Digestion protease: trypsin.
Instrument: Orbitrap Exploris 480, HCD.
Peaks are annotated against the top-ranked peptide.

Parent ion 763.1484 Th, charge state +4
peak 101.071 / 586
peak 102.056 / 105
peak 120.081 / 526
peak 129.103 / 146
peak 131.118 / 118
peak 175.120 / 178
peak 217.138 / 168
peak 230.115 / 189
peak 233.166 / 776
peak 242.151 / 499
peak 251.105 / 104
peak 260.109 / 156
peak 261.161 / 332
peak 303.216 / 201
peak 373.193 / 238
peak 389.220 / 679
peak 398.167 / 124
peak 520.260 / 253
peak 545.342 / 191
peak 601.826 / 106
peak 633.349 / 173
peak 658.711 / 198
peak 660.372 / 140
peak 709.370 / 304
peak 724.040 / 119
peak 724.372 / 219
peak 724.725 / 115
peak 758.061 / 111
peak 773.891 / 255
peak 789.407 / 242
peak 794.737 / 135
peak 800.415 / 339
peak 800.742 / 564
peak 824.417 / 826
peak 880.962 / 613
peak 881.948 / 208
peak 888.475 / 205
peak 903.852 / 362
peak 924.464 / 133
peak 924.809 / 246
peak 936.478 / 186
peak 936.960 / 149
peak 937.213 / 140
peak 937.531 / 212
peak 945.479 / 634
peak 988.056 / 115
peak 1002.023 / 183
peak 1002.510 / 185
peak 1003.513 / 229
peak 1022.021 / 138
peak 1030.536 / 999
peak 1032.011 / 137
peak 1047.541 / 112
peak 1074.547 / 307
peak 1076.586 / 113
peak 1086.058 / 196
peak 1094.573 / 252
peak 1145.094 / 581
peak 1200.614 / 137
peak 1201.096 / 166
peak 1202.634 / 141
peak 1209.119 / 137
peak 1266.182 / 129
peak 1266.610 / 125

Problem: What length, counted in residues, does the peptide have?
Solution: Residues: 26.

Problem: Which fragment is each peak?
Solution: Imm-Q at 101.071; Imm-E at 102.056; Imm-F at 120.081; y1+ at 175.120; internal QT at 230.115; a2+ at 233.166; internal LQ at 242.151; internal QM at 260.109; b2+ at 261.161; y2+ at 303.216; internal LQM at 373.193; b3+ at 389.220; b4+ at 520.260; y4+ at 545.342; y10++ at 601.826; b5+ at 633.349; y5+ at 660.372; y12++ at 709.370; y13++ at 773.891; y6+ at 789.407; y14++ at 824.417; y15++ at 880.962; y7+ at 888.475; y16-H2O++ at 936.478; y16-NH3++ at 936.960; y16++ at 945.479; y17++ at 1002.023; y8+ at 1003.513; y18-NH3++ at 1022.021; y18++ at 1030.536; b9+ at 1047.541; y9+ at 1074.547; y19-NH3++ at 1086.058; y19++ at 1094.573; y20++ at 1145.094; y21-NH3++ at 1200.614; y10+ at 1202.634; y21++ at 1209.119

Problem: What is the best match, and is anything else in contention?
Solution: FLQMIQTQGLELTESQKADVEDLEKR (almost certain, 99%)